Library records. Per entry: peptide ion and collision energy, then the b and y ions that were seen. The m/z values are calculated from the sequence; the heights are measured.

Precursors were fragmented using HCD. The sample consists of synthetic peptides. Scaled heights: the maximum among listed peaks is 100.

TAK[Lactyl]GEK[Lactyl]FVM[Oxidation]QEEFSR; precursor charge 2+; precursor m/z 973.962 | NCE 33
```
175.119 | 100 [y1],
262.151 | 21 [y2],
373.208 | 41 [b3],
409.219 | 24 [y3],
538.262 | 31 [y4],
795.363 | 32 [y6],
1188.535 | 22 [y9]
```

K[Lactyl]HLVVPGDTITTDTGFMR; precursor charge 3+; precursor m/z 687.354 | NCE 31
```
175.119 | 32 [y1],
306.152 | 5 [y5++],
306.159 | 5 [y2],
338.182 | 20 [b2],
402.242 | 2 [b7++],
451.266 | 11 [b3],
453.228 | 6 [y3],
459.756 | 1 [b8++],
464.713 | 2 [y8++],
510.249 | 20 [y4],
510.280 | 7 [b9++],
550.335 | 30 [b4],
566.822 | 1 [b10++],
611.297 | 38 [y5],
617.346 | 4 [b11++],
649.403 | 100 [b5],
706.330 | 5 [y13++],
726.324 | 29 [y6],
803.477 | 1 [b7],
805.398 | 1 [y15++],
827.372 | 29 [y7],
918.504 | 13 [b8],
928.419 | 82 [y8],
1019.552 | 21 [b9],
1041.503 | 11 [y9],
1132.636 | 3 [b10],
1142.551 | 3 [y10],
1233.684 | 1 [b11],
1411.652 | 1 [y13]
```

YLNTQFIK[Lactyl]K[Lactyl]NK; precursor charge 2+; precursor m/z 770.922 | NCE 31
```
147.113 | 35 [y1],
261.156 | 47 [y2],
277.155 | 61 [b2],
387.740 | 3 [y5++],
391.198 | 30 [b3],
461.272 | 65 [y3],
461.274 | 65 [y6++],
492.245 | 22 [b4],
525.303 | 1 [y7++],
620.304 | 10 [b5],
661.388 | 89 [y4],
689.390 | 3 [y10++],
767.372 | 4 [b6],
774.472 | 47 [y5],
880.456 | 5 [b7],
921.540 | 100 [y6],
1049.599 | 36 [y7],
1150.647 | 23 [y8],
1264.690 | 61 [y9],
1377.774 | 5 [y10]
```

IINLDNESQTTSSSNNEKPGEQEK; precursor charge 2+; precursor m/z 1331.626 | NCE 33
```
227.175 | 16 [b2],
341.218 | 31 [b3],
590.278 | 12 [y5],
687.331 | 100 [y6],
812.415 | 6 [b7],
815.426 | 15 [y7],
1346.618 | 6 [y12],
1433.650 | 8 [y13],
1534.698 | 12 [y14],
1635.746 | 7 [y15]
```

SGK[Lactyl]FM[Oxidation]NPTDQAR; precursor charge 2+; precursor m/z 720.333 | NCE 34
```
145.061 | 2 [b2],
175.119 | 20 [y1],
246.156 | 11 [y2],
345.177 | 90 [b3],
374.215 | 28 [y3],
489.242 | 11 [y4],
492.245 | 8 [b4],
590.289 | 10 [y5],
639.281 | 6 [b5],
648.306 | 2 [y10++],
687.342 | 100 [y6],
801.385 | 61 [y7],
948.420 | 31 [y8],
1095.489 | 38 [y9]
```

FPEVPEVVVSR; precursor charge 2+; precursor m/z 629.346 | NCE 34
```
175.119 | 5 [y1],
245.128 | 11 [b2],
262.151 | 2 [y2],
361.219 | 2 [y3],
374.171 | 25 [b3],
393.229 | 8 [y7++],
442.764 | 1 [y8++],
460.288 | 2 [y4],
473.239 | 6 [b4],
555.811 | 5 [y10++],
559.356 | 6 [y5],
688.399 | 4 [y6],
785.452 | 100 [y7],
884.520 | 13 [y8],
1013.563 | 19 [y9],
1110.615 | 4 [y10]
```

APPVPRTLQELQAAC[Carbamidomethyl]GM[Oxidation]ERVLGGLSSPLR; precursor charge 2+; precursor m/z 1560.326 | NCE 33
```
175.119 | 6 [y1],
266.150 | 52 [b3],
288.203 | 10 [y2],
365.218 | 100 [b4],
559.320 | 34 [y5],
672.404 | 16 [y6],
719.420 | 17 [b7],
786.447 | 64 [y8],
899.531 | 15 [y9]
```

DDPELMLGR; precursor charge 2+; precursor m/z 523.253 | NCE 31
```
175.119 | 81 [y1],
231.061 | 16 [b2],
232.140 | 21 [y2],
328.114 | 6 [b3],
345.224 | 16 [y3],
359.699 | 1 [y6++],
408.226 | 100 [y7++],
457.157 | 5 [b4],
476.265 | 61 [y4],
570.241 | 5 [b5],
589.349 | 85 [y5],
701.281 | 1 [b6],
718.392 | 58 [y6],
814.365 | 10 [b7],
815.444 | 35 [y7]
```

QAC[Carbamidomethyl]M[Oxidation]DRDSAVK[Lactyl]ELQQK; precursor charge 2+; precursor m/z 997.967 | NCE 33
```
147.113 | 42 [y1],
200.103 | 20 [b2],
275.171 | 33 [y2],
403.230 | 8 [y3],
508.293 | 10 [y8++],
516.314 | 12 [y4],
551.809 | 7 [y9++],
675.792 | 14 [b11++],
1015.578 | 100 [y8],
1102.610 | 54 [y9]
```

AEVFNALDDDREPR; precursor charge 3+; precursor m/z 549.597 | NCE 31
```
175.119 | 53 [y1],
201.087 | 90 [b2],
272.172 | 76 [y2],
279.161 | 3 [y4++],
300.155 | 22 [b3],
336.675 | 12 [y5++],
394.188 | 24 [y6++],
401.214 | 11 [y3],
447.224 | 1 [b4],
451.702 | 3 [y7++],
508.244 | 22 [y8++],
543.762 | 27 [y9++],
557.315 | 17 [y4],
561.267 | 22 [b5],
600.784 | 52 [y10++],
672.342 | 2 [y5],
674.318 | 100 [y11++],
688.310 | 1 [b12++],
723.852 | 67 [y12++],
788.374 | 9 [y13++],
902.396 | 7 [y7],
1015.480 | 1 [y8]
```

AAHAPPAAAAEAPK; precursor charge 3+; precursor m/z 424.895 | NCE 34
```
143.081 | 20 [b2],
147.113 | 100 [y1],
224.619 | 17 [b5++],
244.166 | 78 [y2],
258.145 | 19 [y5++],
273.145 | 10 [b6++],
280.140 | 29 [b3],
308.664 | 6 [b7++],
315.203 | 20 [y3],
351.178 | 29 [b4],
444.245 | 17 [y4],
448.230 | 34 [b5],
515.282 | 34 [y5],
586.320 | 31 [y6],
616.320 | 21 [b7],
657.357 | 23 [y7],
687.357 | 17 [b8],
728.394 | 17 [y8]
```

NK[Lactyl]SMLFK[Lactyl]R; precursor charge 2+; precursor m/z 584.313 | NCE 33
```
175.119 | 63 [y1],
315.166 | 37 [b2],
375.235 | 9 [y2],
402.198 | 6 [b3],
522.303 | 19 [y3],
635.388 | 33 [y4],
766.428 | 29 [y5],
853.460 | 100 [y6]
```

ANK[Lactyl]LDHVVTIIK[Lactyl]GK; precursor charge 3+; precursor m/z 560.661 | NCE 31
```
186.087 | 49 [b2],
202.629 | 1 [y3++],
204.134 | 59 [y2],
250.147 | 1 [b4++],
259.171 | 9 [y4++],
315.713 | 5 [y5++],
366.237 | 2 [y6++],
376.190 | 48 [b6++],
386.203 | 65 [b3],
404.250 | 97 [y3],
425.725 | 14 [b7++],
475.259 | 3 [b8++],
499.287 | 7 [b4],
517.334 | 89 [y4],
525.783 | 4 [b9++],
533.835 | 17 [y9++],
591.348 | 16 [y10++],
614.314 | 7 [b5],
630.419 | 33 [y5],
647.890 | 30 [y11++],
731.466 | 100 [y6],
747.948 | 51 [y12++],
751.373 | 31 [b6],
767.435 | 2 [b13++],
804.970 | 18 [y13++],
830.535 | 65 [y7],
850.442 | 27 [b7],
929.603 | 21 [y8],
949.510 | 5 [b8],
1050.558 | 5 [b9],
1066.662 | 3 [y9],
1163.642 | 2 [b10],
1181.689 | 4 [y10],
1294.773 | 2 [y11]
```